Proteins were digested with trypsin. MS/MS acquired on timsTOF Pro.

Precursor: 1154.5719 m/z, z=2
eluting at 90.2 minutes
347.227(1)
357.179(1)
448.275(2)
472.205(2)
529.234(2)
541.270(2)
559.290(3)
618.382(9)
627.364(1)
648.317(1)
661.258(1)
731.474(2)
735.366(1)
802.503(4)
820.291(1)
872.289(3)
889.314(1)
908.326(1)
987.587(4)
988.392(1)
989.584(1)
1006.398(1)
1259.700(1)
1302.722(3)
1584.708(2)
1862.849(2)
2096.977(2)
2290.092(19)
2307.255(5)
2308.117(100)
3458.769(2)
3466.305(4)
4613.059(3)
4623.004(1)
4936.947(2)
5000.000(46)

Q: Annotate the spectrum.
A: 347.227 y3, 448.275 y4, 618.382 y6, 731.474 y7, 802.503 y8, 987.587 y10, 1302.722 y13, 357.179 b3, 472.205 b4, 529.234 b5, 820.291 b7, 1006.398 b9, 889.314 b8-18, 988.392 b9-18, 2308.117 p

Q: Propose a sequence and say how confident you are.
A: QDLDGC(+57.02)MSVSEVANALGLTSLK
Estimated confidence: 99%

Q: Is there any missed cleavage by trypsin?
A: No missed sites.

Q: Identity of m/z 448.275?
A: The identity of the m/z 448.275 peak is y4: the last 4 residues (TSLK), charge 1+.

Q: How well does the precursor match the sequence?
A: The error is +8.9 ppm, given a calculated m/z of 1154.5616.